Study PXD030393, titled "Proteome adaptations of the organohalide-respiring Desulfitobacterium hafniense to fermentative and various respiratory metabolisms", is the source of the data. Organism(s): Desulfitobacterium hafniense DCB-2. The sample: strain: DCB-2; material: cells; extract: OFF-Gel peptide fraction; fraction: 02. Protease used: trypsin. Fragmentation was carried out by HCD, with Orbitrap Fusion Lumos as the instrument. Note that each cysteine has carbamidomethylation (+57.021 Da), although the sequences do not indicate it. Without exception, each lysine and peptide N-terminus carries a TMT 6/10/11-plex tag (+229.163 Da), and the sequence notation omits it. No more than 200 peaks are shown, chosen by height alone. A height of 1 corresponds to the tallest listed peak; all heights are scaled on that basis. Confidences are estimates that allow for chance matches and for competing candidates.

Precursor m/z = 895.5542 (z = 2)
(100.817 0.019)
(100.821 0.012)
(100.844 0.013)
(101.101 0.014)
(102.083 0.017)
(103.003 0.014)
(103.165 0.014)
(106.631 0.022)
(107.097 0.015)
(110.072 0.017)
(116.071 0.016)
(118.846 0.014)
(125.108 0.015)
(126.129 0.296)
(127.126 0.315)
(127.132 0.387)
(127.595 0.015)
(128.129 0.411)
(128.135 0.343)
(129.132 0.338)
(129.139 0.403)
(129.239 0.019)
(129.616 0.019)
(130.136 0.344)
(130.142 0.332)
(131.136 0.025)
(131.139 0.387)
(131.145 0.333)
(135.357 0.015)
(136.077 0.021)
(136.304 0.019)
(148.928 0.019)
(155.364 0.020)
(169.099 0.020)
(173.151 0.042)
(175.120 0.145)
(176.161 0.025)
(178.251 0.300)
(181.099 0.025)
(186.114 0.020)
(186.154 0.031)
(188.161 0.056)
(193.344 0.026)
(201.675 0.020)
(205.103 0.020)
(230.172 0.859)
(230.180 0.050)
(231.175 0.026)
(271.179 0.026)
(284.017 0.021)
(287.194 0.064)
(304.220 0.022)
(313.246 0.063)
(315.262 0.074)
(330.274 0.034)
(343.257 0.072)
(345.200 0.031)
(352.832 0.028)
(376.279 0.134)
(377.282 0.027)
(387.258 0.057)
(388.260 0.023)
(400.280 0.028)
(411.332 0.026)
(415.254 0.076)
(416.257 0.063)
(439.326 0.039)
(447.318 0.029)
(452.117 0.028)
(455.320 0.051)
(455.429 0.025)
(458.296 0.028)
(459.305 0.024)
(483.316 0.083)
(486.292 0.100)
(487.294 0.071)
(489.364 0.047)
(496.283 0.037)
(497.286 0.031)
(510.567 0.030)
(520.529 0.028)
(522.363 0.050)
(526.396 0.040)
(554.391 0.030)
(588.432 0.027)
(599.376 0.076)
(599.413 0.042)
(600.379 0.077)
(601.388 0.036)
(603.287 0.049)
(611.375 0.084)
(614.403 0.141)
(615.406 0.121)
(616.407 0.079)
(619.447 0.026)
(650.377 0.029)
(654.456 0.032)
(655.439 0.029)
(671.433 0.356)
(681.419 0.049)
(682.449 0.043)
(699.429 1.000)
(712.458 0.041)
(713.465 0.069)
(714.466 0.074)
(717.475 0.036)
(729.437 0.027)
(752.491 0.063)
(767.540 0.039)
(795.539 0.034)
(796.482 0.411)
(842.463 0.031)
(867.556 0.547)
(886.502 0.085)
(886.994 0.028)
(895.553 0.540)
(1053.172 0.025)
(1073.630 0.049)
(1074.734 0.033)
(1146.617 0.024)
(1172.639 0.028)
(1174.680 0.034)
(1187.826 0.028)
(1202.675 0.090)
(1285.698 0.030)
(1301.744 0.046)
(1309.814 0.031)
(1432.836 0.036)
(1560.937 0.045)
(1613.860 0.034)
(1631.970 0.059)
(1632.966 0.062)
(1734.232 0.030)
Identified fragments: 126.129 = tag reporter, 127.126 = tag reporter, 127.132 = tag reporter, 128.129 = tag reporter, 128.135 = tag reporter, 129.132 = tag reporter, 129.139 = tag reporter, 130.136 = tag reporter, 130.142 = tag reporter, 131.136 = tag reporter, 131.139 = tag reporter, 131.145 = tag reporter, 230.172 = intact tag, 231.175 = intact tag isotope, 345.200 = b1, 376.279 = y1, 377.282 = y1 isotope, 489.364 = y2, 588.432 = y3, 603.287 = b3, 717.475 = y4, 895.553 = precursor(2+), 1073.630 = b5, 1074.734 = y5, 1174.680 = a6, 1187.826 = y6, 1202.675 = b6, 1301.744 = b7
Possible peptides:
1. DEELKEVLK	fairly high
Calculated monoisotopic mass: 1789.0806 Da | Precursor mass error: +7.4 ppm | Intensity explained: 47% | Bond coverage: 7 of 8 | Protein: Methyl-accepting chemotaxis sensory transducer (Dhaf_4040, B8FT34) | Organism: Desulfitobacterium hafniense | Precursor neutral mass: 1789.094 Da | Residues whose order the peaks leave open: none